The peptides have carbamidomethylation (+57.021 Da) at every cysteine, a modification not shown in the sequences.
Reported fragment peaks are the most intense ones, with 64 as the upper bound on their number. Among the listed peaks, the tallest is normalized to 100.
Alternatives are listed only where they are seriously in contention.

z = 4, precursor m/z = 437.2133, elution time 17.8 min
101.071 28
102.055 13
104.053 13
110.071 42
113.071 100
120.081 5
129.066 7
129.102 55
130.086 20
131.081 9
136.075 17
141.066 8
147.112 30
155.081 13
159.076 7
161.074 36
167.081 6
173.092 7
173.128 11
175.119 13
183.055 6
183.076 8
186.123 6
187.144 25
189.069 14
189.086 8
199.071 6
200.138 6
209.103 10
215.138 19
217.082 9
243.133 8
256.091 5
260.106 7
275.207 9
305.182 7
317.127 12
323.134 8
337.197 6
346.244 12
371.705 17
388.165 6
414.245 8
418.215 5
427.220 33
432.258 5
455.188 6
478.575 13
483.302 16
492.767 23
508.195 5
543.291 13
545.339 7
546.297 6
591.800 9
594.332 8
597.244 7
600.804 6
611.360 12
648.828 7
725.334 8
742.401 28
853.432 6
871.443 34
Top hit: GMQAGTDTLEMQHAKK (firm, 99%)
Mods: none | Formula: C71H120N22O25S2 | Monoisotopic mass: 1744.8236 Da | Share of listed intensity explained: 69% | Cleavages seen: 13 of 15 | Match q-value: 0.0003
Explained peaks: y1-H2O = 129.10, imm(H) = 110.07, a2 = 161.07, y7 = 871.44, y7-H2O++ = 427.22, y1 = 147.11, y6 = 742.40, imm(Q) = 101.07, internal-TL-CO = 187.14, y8++ = 492.77, y1-NH3 = 130.09, internal-TL = 215.14, y6++ = 371.71, y4 = 483.30, b2 = 189.07, imm(E) = 102.06, y9++ = 543.29, imm(M) = 104.05, b3 = 317.13, y5 = 611.36, y3 = 346.24, internal-HA = 209.10, internal-GT-CO = 131.08, y10-H2O++ = 591.80, internal-TD = 217.08, y2 = 275.21, internal-TD-CO = 189.09, internal-GT-H2O = 141.07, internal-LE = 243.13, y5-NH3 = 594.33, internal-AG = 129.07, internal-GT = 159.08, internal-MQ = 260.11, internal-HAK = 337.20, internal-TD-H2O = 199.07, y7-H2O = 853.43, y10++ = 600.80, internal-AK = 200.14, b4 = 388.17

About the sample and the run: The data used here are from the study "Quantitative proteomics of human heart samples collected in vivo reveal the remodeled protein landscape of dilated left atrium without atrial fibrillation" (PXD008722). Sampled organism(s): Homo sapiens. Sample conditions: material: right atrium biopsy; clinical group: mitral valve regurgitation; fraction: 12. The sample was digested using trypsin. Recorded with HCD fragmentation (instrument: Q Exactive).